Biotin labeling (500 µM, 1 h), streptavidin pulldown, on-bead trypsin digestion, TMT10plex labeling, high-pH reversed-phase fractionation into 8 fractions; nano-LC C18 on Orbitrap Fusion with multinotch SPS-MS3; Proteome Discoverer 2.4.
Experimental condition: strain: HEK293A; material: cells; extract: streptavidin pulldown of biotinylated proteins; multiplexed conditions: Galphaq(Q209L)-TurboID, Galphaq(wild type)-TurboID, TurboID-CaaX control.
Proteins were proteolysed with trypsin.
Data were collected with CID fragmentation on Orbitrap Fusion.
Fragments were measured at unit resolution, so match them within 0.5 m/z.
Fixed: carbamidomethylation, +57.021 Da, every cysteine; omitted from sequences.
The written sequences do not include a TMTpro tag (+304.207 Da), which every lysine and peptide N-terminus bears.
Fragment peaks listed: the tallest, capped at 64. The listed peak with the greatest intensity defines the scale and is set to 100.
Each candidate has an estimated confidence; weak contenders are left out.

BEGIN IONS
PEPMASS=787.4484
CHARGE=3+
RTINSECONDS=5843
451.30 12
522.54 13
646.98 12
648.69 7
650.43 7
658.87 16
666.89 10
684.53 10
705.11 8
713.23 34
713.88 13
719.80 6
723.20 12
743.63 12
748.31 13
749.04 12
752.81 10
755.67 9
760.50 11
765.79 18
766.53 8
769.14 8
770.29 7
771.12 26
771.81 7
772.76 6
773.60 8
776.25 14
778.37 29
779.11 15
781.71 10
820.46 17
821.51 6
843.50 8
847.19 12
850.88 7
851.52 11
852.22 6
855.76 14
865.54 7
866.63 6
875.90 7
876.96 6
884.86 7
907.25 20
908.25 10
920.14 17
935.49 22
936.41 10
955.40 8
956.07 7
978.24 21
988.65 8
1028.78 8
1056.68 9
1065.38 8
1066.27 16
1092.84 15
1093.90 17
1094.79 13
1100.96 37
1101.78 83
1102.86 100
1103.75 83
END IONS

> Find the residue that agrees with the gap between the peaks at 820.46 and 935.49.
Difference 115.03, in line with aspartate (D) (residue mass 115.03).

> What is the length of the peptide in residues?
The peptide has 12 residues.

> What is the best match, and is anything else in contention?
TWLDDKQSQQAK (0.99)

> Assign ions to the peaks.
y1 451.30; y2 522.54; y3 650.43; b6^2 684.53; y7^2 713.23; y4-H2O 760.50; y8^2 771.12; y4 778.37; precursor-H2O^3 781.71; b4 820.46; b4 13C 821.51; y5 865.54; b10^2 920.14; b5 935.49; b5 13C 936.41; y11^2 978.24

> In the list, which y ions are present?
y1, y2, y3, y4, y5, y7, y8 and y11.